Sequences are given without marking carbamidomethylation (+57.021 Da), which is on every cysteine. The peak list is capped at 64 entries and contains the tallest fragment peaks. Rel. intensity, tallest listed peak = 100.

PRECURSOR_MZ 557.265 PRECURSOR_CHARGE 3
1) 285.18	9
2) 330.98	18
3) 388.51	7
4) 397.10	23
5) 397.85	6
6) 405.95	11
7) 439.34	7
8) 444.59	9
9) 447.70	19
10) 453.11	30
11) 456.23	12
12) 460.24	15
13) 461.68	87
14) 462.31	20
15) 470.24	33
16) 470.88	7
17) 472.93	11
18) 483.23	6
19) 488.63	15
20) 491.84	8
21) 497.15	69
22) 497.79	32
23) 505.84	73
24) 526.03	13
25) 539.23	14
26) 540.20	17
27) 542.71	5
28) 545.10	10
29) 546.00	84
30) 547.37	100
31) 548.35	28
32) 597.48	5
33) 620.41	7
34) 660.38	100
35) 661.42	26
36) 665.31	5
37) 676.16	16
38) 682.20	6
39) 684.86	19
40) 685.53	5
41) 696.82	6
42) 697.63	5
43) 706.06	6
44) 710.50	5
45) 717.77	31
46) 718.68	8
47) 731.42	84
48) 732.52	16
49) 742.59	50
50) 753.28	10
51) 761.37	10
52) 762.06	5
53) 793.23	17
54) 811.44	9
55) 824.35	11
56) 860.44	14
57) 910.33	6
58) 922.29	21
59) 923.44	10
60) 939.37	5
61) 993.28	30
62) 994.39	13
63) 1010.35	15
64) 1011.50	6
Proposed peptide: WDEHNQEAISEALK
Est. probability: 0.99
Theoretical neutral mass: 1668.7744 Da
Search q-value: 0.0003
Neutral mass: 1668.773 Da
Fragment annotation: y_5 (547.37); y_6 (660.38); y_7 (731.42); b_8++ (505.84); y_13++ (742.59); b_7++ (470.24); y_5 M+1 (548.35); y_6 M+1 (661.42); y_12++ (684.86); y_6++ or y_3 (330.98); a_4 (540.20); b_6-NH3 (793.23); y_7 M+1 (732.52); b_8 (1010.35); y_4 (460.24); y_8 (860.44); b_6++ (405.95); b_13-H2O++ (753.28); y_11++ (620.41); b_12++ (706.06); b_12-H2O++ (696.82); b_5 (682.20); b_8 M+1 (1011.50); b_7 (939.37); b_5-NH3 (665.31)

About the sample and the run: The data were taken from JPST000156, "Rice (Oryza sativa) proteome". Species of origin: Oryza sativa. Recorded for this sample: material: undifferentiated cultured cells; extract: tryptic digest. Proteins were proteolysed with trypsin. Tandem mass spectra were obtained on LTQ Orbitrap. Fragments were measured at unit resolution, so match them within 0.5 m/z.